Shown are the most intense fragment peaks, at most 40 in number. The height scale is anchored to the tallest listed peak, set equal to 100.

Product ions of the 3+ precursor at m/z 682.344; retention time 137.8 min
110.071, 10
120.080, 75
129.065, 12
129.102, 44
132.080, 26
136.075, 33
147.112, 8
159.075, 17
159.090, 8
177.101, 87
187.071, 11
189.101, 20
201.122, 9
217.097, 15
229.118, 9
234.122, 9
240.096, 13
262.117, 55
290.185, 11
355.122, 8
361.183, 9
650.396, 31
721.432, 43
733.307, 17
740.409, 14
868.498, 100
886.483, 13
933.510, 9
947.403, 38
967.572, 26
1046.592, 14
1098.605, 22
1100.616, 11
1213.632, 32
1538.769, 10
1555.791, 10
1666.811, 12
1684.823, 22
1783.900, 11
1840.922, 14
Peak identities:
imm(F)	120.080
y1-H2O+	129.102
y1+	147.112
internal AS	159.075
a1+	177.101
internal VE-CO	201.122
internal VE	229.118
a2+	234.122
b2+	262.117
b3+	361.183
y5+	650.396
y6+	721.432
b6+	733.307
y7+	868.498
b8+	947.403
y8+	967.572
y9+	1098.605
y10+	1213.632
y13-NH3+	1538.769
y13+	1555.791
y14-H2O+	1666.811
y14+	1684.823
y15+	1783.900
y16+	1840.922
Best candidate: (+57.02)-FGVEQDVDMVFASFIRK
How sure: highly likely, 85%
PTMs: carbamidomethylation on the N-terminus
Molecular formula: C93H141N23O27S
Monoisotopic mass: 2044.0088 Da
Matched intensity: 76%
Bonds covered: 12 of 16
From protein: Pyruvate kinase PKM (PKM, P14618)
Location: 231-247
Order not fixed by the main ion series: Q5-D6, S13-R16

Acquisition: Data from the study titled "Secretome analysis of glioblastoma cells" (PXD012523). The sample was sourced from Homo sapiens. The study asks which proteins glioblastoma cells secrete under hypoxia in a PERK-dependent way. Conditioned serum-free media from LN308 cells were collected after 72 h under hypoxia or normoxia, with or without the PERK inhibitor GSK2606414, and analysed by label-free shotgun proteomics. Conditions of this sample: strain: LN308 glioblastoma cell line; material: conditioned medium (secretome); medium: serum-free DMEM; extract: ethanol-precipitated proteins, tryptic digest. Proteolysis: trypsin. Data were collected on Q Exactive.